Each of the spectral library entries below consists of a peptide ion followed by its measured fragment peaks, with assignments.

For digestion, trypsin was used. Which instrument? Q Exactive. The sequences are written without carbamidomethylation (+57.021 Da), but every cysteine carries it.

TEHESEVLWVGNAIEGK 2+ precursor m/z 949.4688
110.071, 77 (imm(H))
129.102, 21 (y1-H2O)
147.113, 13 (y1)
159.091, 16 (imm(W))
186.124, 9 (y2-H2O)
203.103, 14 (a2)
204.135, 56 (y2)
243.109, 26 (internal GNA)
249.098, 21 (internal EH-H2O)
267.109, 57 (internal EH)
271.141, 10 (internal VGN)
295.104, 15
306.121, 11
315.166, 75 (y3-H2O)
333.177, 58 (y3)
342.178, 13 (internal VGNA)
350.146, 23 (b3-H2O)
354.141, 10 (internal HES)
356.193, 11 (internal GNAI)
368.156, 100 (b3)
372.153, 13
424.148, 12
446.261, 36 (y4)
451.190, 9
468.210, 10
469.204, 14 (a4)
483.185, 17 (internal EHES)
497.199, 54 (b4)
517.299, 23 (y5)
554.260, 10
556.260, 9 (b9^2)
582.254, 23
584.232, 26 (b5)
611.797, 10
631.341, 20 (y6)
688.363, 82 (y7)
695.266, 39 (b6-H2O)
695.332, 13
713.275, 68 (b6)
726.842, 16 (b13^2)
727.345, 20 (b13^2+i)
769.420, 10 (y8-H2O)
787.432, 58 (y8)
794.332, 23 (b7-H2O)
812.341, 68 (b7)
821.367, 18
824.380, 10
834.425, 27 (y15^2)
881.416, 19
907.417, 16 (b8-H2O)
925.427, 71 (b8)
956.481, 11 (y9-NH3)
973.513, 66 (y9)
1086.594, 40 (y10)
1111.508, 37 (b9)
1185.661, 24 (y11)
1210.581, 18 (b10)
1314.702, 11 (y12)
1401.736, 29 (y13)
1452.672, 15 (b13)
1530.779, 19 (y14)
1759.139, 12
1766.917, 10
1785.747, 11
Match confidence: 0.99

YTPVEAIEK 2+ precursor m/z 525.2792
110.071, 9
119.049, 5
120.081, 5
125.375, 5
128.828, 5
129.102, 28 (y1-H2O)
130.086, 15 (y1-NH3)
133.247, 4
136.071, 6
136.076, 85 (imm(Y))
145.097, 10
147.113, 31 (y1)
161.952, 6
169.134, 60 (internal PV-CO)
171.113, 7 (internal TP-CO)
173.128, 7
174.200, 5
175.086, 7
175.119, 10
192.102, 100
197.129, 31 (internal PV)
198.962, 5
199.108, 6 (internal TP)
201.087, 7 (internal EA)
202.086, 8
209.092, 5
216.485, 5
228.171, 8
237.123, 93 (a2)
258.145, 12 (y2-H2O)
265.118, 28 (b2)
274.187, 74
276.155, 23 (y2)
300.156, 8 (internal VEA)
314.171, 8 (internal EAI)
326.171, 24 (internal PVE)
332.693, 5
369.214, 8
389.240, 16 (y3)
393.224, 72 (y7^2)
397.208, 65 (internal PVEA)
437.204, 7
460.278, 18 (y4)
478.868, 7
482.297, 14
495.766, 8
510.293, 18 (internal PVEAI)
517.026, 6
571.313, 9 (y5-H2O)
588.343, 7
589.318, 58 (y5)
639.336, 12 (internal PVEAIE)
688.388, 42 (y6)
703.340, 13
775.324, 40
785.439, 79 (y7)
990.530, 6
Match confidence: 0.99